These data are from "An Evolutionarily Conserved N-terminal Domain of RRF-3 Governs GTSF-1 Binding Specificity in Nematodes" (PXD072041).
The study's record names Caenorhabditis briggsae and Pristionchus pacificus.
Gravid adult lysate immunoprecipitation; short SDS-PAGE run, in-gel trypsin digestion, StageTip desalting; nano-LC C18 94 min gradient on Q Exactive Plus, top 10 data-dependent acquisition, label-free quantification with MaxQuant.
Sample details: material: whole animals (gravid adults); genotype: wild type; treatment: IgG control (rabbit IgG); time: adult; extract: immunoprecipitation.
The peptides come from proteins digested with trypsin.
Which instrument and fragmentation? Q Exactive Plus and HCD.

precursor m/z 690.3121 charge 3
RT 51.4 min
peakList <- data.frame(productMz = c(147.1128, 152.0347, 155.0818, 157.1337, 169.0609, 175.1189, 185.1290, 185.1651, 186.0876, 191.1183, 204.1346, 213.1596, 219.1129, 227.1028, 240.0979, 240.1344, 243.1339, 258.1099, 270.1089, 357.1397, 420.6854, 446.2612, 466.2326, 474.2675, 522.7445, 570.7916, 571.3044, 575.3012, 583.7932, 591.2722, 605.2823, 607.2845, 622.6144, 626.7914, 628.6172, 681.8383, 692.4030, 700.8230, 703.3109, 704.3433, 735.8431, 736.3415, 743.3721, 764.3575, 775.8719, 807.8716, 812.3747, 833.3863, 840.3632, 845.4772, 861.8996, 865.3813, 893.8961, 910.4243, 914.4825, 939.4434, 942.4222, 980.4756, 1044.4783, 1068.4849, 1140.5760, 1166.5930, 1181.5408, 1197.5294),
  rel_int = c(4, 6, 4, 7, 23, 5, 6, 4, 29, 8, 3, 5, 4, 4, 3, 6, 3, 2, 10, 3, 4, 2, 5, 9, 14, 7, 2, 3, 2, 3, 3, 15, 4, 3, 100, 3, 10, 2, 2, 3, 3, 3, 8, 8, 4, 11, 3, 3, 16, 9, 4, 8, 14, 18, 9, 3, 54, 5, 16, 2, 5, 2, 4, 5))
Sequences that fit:
1. GQPGDSGAFAHPGM(+15.99)PGDEGLR - confident
Mods: oxidation on M14 | Elemental formula: C86H129N27O31S | Error: +3.7 ppm | Intensity explained: 66% | Bond coverage: 12 of 20 | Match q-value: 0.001 | Protein match: Emb-9 (WBGene00092082, A0A2A6BQ56) | Order taken from the database: G1-Q2, A8-F9, P12-M14, P15-D17, E18-L20
Peak identities:
  175.1189 y1
  474.2675 y4
  743.3721 y7
  1044.4783 y10
  522.7445 y10 2+
  1181.5408 y11
  591.2722 y11 2+
  626.7914 y12 2+
  735.8431 y14 2+
  764.3575 y15 2+
  807.8716 y16 2+
  865.3813 y17 2+
  893.8961 y18 2+
  942.4222 y19 2+
  628.6172 y19 3+
  186.0876 b2
  980.4756 y10-CH4SO
  775.8719 y16-CH4SO 2+
  833.3863 y17-CH4SO 2+
  861.8996 y18-CH4SO 2+
  910.4243 y19-CH4SO 2+
  169.0609 b2-NH3
  270.1089 PGD internal
  357.1397 PGDS internal
  736.3415 y14 2+ 13C